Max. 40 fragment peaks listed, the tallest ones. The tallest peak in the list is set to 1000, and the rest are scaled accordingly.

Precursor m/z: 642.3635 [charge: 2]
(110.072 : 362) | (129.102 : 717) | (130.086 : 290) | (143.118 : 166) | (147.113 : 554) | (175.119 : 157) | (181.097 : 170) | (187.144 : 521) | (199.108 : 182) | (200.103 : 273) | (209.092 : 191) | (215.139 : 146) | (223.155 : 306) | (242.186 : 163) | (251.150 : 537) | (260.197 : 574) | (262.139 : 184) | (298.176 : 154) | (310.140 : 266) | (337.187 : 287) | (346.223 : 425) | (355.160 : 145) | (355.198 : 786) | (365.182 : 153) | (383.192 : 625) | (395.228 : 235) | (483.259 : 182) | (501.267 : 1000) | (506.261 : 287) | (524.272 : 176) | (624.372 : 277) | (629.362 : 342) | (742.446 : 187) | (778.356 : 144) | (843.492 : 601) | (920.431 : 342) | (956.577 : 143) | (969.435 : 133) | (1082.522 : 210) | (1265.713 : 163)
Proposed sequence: EPTITIKPAADK 99%
PTMs: none
Elemental formula: C57H98N14O19
Monoisotopic mass: 1282.7133 Da
Matched intensity: 40%
Observed mass: 1282.712 Da
Residues the ladder does not order: E1-T3, P8-A10
Interpreted peaks:
129.102  y1-18
130.086  y1-17
147.113  y1
199.108  a2
209.092  b2-18
262.139  y2
310.140  b3-18
355.160  int. PAAD
483.259  y5-18
501.267  y5
524.272  b5-18
629.362  y6
742.446  y7
843.492  y8
956.577  y9

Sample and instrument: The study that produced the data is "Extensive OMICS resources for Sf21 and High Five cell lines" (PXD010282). Organisms in this study: Spodoptera frugiperda and Trichoplusia ni. Conditions of this sample: strain: Sf21; material: cells; extract: tryptic peptides, high pH reversed-phase prefractionated; method: MaxQuant Andromeda peak list, HCD FTMS. The proteins were cleaved with trypsin. The peak lists were processed by MaxQuant, which moves fragments of known charge to their 1+ m/z.